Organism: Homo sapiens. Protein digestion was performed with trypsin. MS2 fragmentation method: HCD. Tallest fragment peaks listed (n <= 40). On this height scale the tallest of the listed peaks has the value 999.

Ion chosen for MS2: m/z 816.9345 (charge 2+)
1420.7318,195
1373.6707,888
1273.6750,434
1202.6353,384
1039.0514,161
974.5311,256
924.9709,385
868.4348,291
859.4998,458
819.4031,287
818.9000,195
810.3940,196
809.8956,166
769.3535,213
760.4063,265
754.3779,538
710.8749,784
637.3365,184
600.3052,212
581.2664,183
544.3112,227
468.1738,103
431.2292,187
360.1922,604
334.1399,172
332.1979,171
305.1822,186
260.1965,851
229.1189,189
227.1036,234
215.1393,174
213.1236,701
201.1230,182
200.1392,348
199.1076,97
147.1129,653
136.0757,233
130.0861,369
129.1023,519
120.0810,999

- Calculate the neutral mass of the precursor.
  It comes to 1631.854 Da, via (m/z − 1.00728) × 2.

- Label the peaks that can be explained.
  y1 +K 147.1129, y2 +L 260.1965, y8 859.4998, y9 +D 974.5311, y10^2 +L 544.3112, y11 +D 1202.6353, y12 +A 1273.6750, y12^2 637.3365, y13 +F 1420.7318, y13^2 710.8749, y14^2 +V 760.4063, b2 +[Acetyl]-AV 213.1236, b3 +F 360.1922, b4 +A 431.2292, b13 1373.6707, y1-H2O 129.1023, y1-NH3 130.0861, a3 332.1979, internal DL-CO 201.1230, internal DL 229.1189, internal FAD 334.1399, immonium F 120.0810

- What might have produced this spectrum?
  [Acetyl]-AVFADLDLRAGSDLK, probability 0.99